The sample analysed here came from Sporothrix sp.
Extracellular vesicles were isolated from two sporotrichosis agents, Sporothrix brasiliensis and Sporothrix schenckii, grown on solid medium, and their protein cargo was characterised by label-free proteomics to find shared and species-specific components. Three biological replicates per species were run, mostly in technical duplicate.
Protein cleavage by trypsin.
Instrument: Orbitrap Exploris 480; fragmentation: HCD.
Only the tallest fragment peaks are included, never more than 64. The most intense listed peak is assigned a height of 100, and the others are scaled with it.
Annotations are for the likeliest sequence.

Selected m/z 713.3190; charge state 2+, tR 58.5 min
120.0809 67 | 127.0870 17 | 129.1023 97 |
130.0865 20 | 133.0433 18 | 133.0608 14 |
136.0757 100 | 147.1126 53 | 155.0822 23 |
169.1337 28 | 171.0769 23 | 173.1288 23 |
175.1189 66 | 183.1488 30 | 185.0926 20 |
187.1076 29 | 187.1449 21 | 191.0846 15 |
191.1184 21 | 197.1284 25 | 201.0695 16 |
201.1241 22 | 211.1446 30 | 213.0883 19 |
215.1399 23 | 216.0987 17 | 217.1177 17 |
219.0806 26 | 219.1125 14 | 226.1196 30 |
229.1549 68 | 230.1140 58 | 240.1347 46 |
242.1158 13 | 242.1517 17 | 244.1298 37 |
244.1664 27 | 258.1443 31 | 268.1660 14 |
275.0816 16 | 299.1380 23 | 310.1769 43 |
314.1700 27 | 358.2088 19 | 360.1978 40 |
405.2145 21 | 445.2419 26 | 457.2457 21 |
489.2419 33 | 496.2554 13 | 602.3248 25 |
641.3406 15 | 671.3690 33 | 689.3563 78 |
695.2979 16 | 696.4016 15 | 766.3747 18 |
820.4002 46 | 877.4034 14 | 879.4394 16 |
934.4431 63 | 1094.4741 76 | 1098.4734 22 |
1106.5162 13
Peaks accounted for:
  175.12 y1 +R
  360.20 y4 +GGA
  489.24 y5 +E
  602.32 y6 +I
  689.36 y7 +S
  820.40 y8 +M
  934.44 y9 +N
  1094.47 y10 +C(+57.02)
  219.08 b2 +MS
  201.07 b2-H2O
  191.08 a2
  133.04 C(cam) immonium
Matches: {"MSIC(+57.02)NMSIEGGAR": "secure"}
PTMs: carbamidomethylation on C4
Calculated mass: 1424.6210 Da
Precursor error: +1.7 ppm
Explained intensity: 25%
Bonds covered: 9 of 12
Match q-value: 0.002
Order taken from the database: M1-S2, G10-A12